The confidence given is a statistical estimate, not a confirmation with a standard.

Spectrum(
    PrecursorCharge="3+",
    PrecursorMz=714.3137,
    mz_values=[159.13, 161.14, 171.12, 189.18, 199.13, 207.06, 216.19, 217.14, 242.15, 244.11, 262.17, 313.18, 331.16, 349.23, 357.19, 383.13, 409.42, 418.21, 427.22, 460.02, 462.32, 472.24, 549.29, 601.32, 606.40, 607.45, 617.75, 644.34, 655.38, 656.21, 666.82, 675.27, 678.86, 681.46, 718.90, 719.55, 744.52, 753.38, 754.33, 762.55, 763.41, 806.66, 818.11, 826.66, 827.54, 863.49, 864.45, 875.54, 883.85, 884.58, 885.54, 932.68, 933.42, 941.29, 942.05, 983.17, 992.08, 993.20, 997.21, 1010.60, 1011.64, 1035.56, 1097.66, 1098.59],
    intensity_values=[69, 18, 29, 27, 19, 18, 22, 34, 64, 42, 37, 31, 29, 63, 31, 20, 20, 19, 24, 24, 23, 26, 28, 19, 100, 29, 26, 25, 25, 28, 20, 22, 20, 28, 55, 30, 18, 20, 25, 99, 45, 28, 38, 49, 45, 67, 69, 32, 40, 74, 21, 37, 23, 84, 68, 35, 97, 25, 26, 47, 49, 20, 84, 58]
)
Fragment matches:
y6: 606.40
y15(2+): 762.55
y19(2+): 992.08
y11: 1097.66
y18(2+): 941.29
b2: 159.13
y9: 863.49
b3-H2O: 242.15
y3: 349.23
y11 M+1: 1098.59
y14(2+): 718.90
y10: 1010.60
y17(2+): 883.85
y2: 262.17
b4-H2O: 357.19
y3-H2O: 331.16
y6 M+1: 607.45
y5: 549.29
y12(2+): 617.75
b5-NH3: 472.24
y4: 462.32
y13(2+): 675.27
y15-H2O(2+): 753.38
y20(2+): 1035.56
b6-NH3: 601.32
Peptide: ASTN(deam)NESSN(deam)HSFGSLGSLSDK (0.70); ASTNN(deam)ESSN(deam)HSFGSLGSLSDK (0.20)
Source protein: Serine/threonine-protein kinase tousled-like 1 (TLK1, Q9UKI8)
Location: 87-107
Species: Homo sapiens

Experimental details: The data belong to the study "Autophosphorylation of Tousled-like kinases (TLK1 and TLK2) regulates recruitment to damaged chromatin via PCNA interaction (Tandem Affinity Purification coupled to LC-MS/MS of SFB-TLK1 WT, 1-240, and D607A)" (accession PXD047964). The material is from Homo sapiens. Sample details: strain: HEK293T; material: cells; treatment: tandem affinity purification with SFB-TLK1 bait; extract: streptavidin and S-protein affinity purified complexes. The protease here was trypsin. The peptides were measured on Orbitrap Fusion Lumos. Expect fragment mass errors of up to 0.5 m/z.